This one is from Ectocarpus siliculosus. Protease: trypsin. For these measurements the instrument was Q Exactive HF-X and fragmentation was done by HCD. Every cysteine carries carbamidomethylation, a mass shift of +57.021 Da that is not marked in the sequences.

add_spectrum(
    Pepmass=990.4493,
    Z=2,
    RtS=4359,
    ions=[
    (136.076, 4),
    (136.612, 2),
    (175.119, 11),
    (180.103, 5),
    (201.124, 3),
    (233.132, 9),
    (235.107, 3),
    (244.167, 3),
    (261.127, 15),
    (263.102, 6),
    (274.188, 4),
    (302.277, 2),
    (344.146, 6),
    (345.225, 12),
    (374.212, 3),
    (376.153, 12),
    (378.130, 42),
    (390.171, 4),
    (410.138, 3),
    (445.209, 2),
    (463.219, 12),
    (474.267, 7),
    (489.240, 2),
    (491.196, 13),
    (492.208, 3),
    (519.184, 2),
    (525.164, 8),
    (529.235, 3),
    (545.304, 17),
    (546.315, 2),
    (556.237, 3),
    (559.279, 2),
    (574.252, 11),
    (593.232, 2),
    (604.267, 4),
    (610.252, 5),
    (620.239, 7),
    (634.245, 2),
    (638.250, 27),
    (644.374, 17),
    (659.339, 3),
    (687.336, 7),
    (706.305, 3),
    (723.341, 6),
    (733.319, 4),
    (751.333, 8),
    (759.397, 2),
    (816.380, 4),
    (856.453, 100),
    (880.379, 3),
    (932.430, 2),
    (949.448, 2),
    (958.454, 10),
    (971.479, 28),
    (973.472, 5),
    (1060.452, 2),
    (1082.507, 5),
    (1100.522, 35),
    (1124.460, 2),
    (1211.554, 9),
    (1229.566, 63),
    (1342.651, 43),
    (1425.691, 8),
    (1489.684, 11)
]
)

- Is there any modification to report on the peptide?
  Yes. What should be reported: oxidation on M5.

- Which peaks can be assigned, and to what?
  175.119 -> y1, 274.188 -> y2, 345.225 -> y3, 474.267 -> y4, 545.304 -> y5, 644.374 -> y6, 759.397 -> y7, 856.453 -> y8, 971.479 -> y9, 1100.522 -> y10, 1229.566 -> y11, 1342.651 -> y12, 1489.684 -> y13, 263.102 -> b2, 378.130 -> b3, 638.250 -> b5, 751.333 -> b6, 880.379 -> b7, 1082.507 -> y10-H2O, 1211.554 -> y11-H2O, 1425.691 -> y13-CH4SO, 574.252 -> b5-CH4SO, 620.239 -> b5-H2O, 687.336 -> b6-CH4SO, 733.319 -> b6-H2O, 816.380 -> b7-CH4SO, 1060.452 -> b9-CH4SO, 235.107 -> a2, 610.252 -> a5, 723.341 -> a6, 958.454 -> p-CH4SO^2+, 233.132 -> internal LM[Oxidation]-CO, 261.127 -> internal LM[Oxidation], 344.146 -> internal DDL, 374.212 -> internal LM[Oxidation]I, 376.153 -> internal DLM[Oxidation], 390.171 -> internal M[Oxidation]IE, 489.240 -> internal DLM[Oxidation]I

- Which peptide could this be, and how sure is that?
  FDDLM[Oxidation]IEEDPDVAEAVR
Reliability: very high, 99%
Alternatives: -

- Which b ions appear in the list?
  b2, b3, b5, b6 and b7.

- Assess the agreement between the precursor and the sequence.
  Theoretical m/z 990.4488; mass error +0.5 ppm.

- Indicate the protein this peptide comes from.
  Ubiquinol cytochrome c reductase subunit QCR7 (QCR, D8LK78), residues 35 to 51.

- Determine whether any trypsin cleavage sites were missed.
  It has none.